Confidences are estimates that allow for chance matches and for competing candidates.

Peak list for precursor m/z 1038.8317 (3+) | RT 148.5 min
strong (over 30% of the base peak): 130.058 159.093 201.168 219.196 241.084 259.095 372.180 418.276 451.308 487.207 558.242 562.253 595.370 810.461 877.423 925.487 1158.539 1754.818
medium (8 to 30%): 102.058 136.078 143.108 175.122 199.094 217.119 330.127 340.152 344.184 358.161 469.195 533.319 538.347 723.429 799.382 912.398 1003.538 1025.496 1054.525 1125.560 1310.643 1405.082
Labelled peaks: {"y2 +SK(itraq8)": 538.347, "y3 +G": 595.370, "y5 +GA": 723.429, "y6 +S": 810.461, "y7 +D": 925.487, "y8 +E": 1054.525, "y9 +A": 1125.560, "y11 +AN": 1310.643, "y15": 1754.818, "y20++": 1158.539, "b2 +(ac)-SE": 259.095, "b3 +L": 372.180, "b4 +D": 487.207, "b5 +A": 558.242, "b7 +QI": 799.382, "b2-H2O": 241.084, "b4-H2O": 469.195, "a3": 344.184, "ELD-H2O internal": 340.152, "ELD internal": 358.161, "PTTFD internal": 562.253}
Sequence: (ac)-SELDAQIPTTFDPFAEANAEDSGAGSK(itraq8), high
Modifications: acetylation on the N-terminus and an iTRAQ 8-plex tag on K27
Formula: C127[13C]7H204N33[15N]O51
Monoisotopic mass: 3113.4620 Da
Backbone bonds with an ion: 14 of 26
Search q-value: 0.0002
Protein match: SUI1 domain-containing protein (LLUT_LOCUS23771, A0AAV1XLN0)
Protein positions: 2-28

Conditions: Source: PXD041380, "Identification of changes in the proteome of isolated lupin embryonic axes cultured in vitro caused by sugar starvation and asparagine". The study covers Lupinus albus and Lupinus mutabilis. Sample conditions: material: embryonic axes; time: 96 h in vitro culture; medium: Heller medium. Digestion of the proteins employed trypsin. The experiment used Q Exactive as its mass spectrometer.